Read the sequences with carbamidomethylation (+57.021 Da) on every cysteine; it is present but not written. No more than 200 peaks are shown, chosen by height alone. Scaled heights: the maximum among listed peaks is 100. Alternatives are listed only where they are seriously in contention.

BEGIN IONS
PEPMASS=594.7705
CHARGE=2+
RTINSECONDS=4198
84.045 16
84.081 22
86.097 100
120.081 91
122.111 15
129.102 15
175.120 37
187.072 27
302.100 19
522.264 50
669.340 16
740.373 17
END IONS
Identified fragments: 175.120 -> y1 | 522.264 -> y4 | 669.340 -> y5 | 740.373 -> y6 | 187.072 -> b2 | 302.100 -> b3 | 120.081 -> immonium F
Leading candidate: ADDFAFPSYR (confidence 0.99)
Mods: none
Chemical formula: C55H73N13O17
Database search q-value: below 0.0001
Order not shown by the fragments: A1-D2, P7-Y9

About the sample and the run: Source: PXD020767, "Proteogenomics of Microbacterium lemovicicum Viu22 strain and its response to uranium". The origin of the sample is Microbacterium sp. LEw-1055. Proteins were digested with trypsin. The data come from Q Exactive HF.